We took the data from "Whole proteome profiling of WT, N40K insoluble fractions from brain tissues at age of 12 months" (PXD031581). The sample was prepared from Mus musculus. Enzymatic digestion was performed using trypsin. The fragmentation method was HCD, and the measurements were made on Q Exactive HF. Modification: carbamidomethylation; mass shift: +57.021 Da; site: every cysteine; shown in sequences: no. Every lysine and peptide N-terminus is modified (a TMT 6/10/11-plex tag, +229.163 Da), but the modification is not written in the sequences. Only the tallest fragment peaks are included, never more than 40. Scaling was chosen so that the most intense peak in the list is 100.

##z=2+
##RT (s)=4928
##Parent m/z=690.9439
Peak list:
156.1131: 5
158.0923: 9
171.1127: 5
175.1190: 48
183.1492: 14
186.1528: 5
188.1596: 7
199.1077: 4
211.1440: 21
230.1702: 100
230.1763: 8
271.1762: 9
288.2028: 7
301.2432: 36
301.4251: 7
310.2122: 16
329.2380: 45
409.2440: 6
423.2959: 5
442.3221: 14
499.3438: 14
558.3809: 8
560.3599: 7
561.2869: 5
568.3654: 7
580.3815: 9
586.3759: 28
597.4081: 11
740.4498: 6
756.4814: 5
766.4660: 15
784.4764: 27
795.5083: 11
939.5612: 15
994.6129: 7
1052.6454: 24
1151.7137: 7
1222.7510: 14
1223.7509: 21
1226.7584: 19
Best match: VLGSPTPLVLR
Certainty: very strong
Mods: only the fixed ones
Monoisotopic mass: 1379.8703 Da
Mass error: +2.1 ppm
Matched intensity: 83%
Cleavages seen: 8 of 10
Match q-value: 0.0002
Protein's organism: Mus musculus
Residues whose order the peaks leave open: P5-T6, P7-L8
Peak annotations: y1-NH3 (158.0923), internal LG (171.1127), y1 (175.1190), internal PL-CO (183.1492), internal PT (199.1077), internal PL (211.1440), cleaved tag (230.1702), y2-NH3 (271.1762), y2 (288.2028), a1 (301.2432), internal PLV (310.2122), b1 (329.2380), internal PTPL (409.2440), internal PLVL (423.2959), b2 (442.3221), b3 (499.3438), a4 (558.3809), b4-H2O (568.3654), y5-NH3 (580.3815), b4 (586.3759), y5 (597.4081), a6 (756.4814), b6-H2O (766.4660), b6 (784.4764), y7 (795.5083), y9 (939.5612), b8 (994.6129), y10 (1052.6454)